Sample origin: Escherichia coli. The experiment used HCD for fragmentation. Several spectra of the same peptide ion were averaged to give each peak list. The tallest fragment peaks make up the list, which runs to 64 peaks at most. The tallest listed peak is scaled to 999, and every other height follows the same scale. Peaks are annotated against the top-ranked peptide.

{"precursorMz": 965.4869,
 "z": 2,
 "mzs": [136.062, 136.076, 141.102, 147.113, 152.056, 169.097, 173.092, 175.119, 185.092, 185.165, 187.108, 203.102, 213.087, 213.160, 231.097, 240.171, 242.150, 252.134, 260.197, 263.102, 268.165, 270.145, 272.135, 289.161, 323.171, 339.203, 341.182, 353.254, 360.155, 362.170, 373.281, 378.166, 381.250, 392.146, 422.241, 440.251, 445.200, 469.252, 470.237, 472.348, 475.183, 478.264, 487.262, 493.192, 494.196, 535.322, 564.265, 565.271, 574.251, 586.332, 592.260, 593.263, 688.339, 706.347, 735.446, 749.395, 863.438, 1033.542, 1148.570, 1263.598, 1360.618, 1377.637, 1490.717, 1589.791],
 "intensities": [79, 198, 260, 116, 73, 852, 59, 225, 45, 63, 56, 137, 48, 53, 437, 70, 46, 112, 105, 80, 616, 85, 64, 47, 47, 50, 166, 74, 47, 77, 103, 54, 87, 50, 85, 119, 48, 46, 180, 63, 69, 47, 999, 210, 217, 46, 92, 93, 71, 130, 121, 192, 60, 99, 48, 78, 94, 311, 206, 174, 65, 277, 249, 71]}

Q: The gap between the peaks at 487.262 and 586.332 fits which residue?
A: A residue mass of 99.068, that of valine (V), matches the observed gap of 99.070.

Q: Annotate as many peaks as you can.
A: 175.119: y1+ +R; 289.161: y2+ +N; 487.262: y4+ +PT; 586.332: y5+ +V; 749.395: y6+ +Y; 863.438: y7+ +N; 1033.542: y9+ +GL; 1148.570: y10+ +D; 1263.598: y11+ +N[Deamidated]; 1377.637: y12+ +N; 1490.717: y13+ +I; 1589.791: y14+ +V; 173.092: b2+ +AT; 270.145: b3+ +P; 341.182: b4+ +A; 440.251: b5+ +V; 272.135: y2-NH3+; 469.252: y4-H2O+; 470.237: y4-NH3+; 1360.618: y12-NH3+; 252.134: b3-H2O+; 323.171: b4-H2O+; 422.241: b5-H2O+; 535.322: b6-H2O+; 242.150: a3+; 141.102: int(PA-CO); 169.097: int(PA); 185.165: int(VI-CO); 213.160: int(VI); 268.165: int(PAV); 381.250: int(PAVI); 136.076: immonium Y

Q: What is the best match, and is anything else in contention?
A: ATPAVINN[Deamidated]DGLNYVPTNR
How sure: firm, 98%

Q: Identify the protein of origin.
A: Pyruvate/proton symporter BtsT (btsT, P39396), residues 70 to 87.

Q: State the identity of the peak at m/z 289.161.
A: Assignment for m/z 289.161: y2+, i.e. the last 2 residues (NR), charge 1+.

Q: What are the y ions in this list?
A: y1, y2, y4, y5, y6, y7, y9, y10, y11, y12, y13 and y14.